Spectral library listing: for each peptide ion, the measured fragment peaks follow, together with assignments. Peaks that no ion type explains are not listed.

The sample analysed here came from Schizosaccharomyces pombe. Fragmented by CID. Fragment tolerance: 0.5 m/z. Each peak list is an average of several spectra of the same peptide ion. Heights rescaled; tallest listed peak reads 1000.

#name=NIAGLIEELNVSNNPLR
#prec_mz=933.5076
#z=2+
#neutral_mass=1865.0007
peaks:
385.40 (299) [y3];
499.40 (417) [y4];
613.30 (296) [y5];
700.40 (1000) [y6];
701.30 (146) [y6 13C];
799.10 (197) [y7];
819.90 (115) [y15++];
840.20 (176) [b8];
913.40 (482) [y8];
914.40 (236) [y8 13C];
953.40 (149) [b9];
1149.50 (197) [b11-NH3];
1155.80 (128) [y10];
1166.70 (981) [b11];
1167.70 (382) [b11 13C];
1284.50 (226) [y11];
1349.50 (151) [b13-H2O];
1350.40 (110) [b13-H2O 13C];
1367.70 (410) [b13];
1481.70 (577) [b14];
1482.80 (166) [b14 13C];
1691.80 (119) [b16]
Estimated probability: 0.99

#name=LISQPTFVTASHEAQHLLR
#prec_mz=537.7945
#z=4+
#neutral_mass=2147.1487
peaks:
199.20 (73) [a2];
227.10 (66) [b2];
569.90 (566) [y15+++];
581.30 (23) [y10++];
606.70 (86) [y16-H2O+++ or y16-NH3+++];
631.80 (79) [y11++];
635.50 (87) [y17-H2O+++];
641.70 (983) [b12++ or y17+++];
755.20 (40) [y13++];
854.20 (1000) [y15++]
Estimated probability: 0.99

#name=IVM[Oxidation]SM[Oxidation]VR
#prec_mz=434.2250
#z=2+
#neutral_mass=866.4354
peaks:
185.20 (143) [a2];
213.20 (118) [b2];
256.20 (53) [y2-H2O];
274.20 (81) [y2];
328.20 (119) [y5++];
360.20 (102) [b3];
377.90 (146) [y6++];
425.00 (692) [precursor-H2O++];
508.20 (237) [y4];
509.40 (57) [y4 13C];
594.20 (71) [b5];
638.20 (89) [y5-NH3];
655.20 (1000) [y5];
656.30 (104) [y5 13C];
754.30 (63) [y6]
Estimated probability: 0.98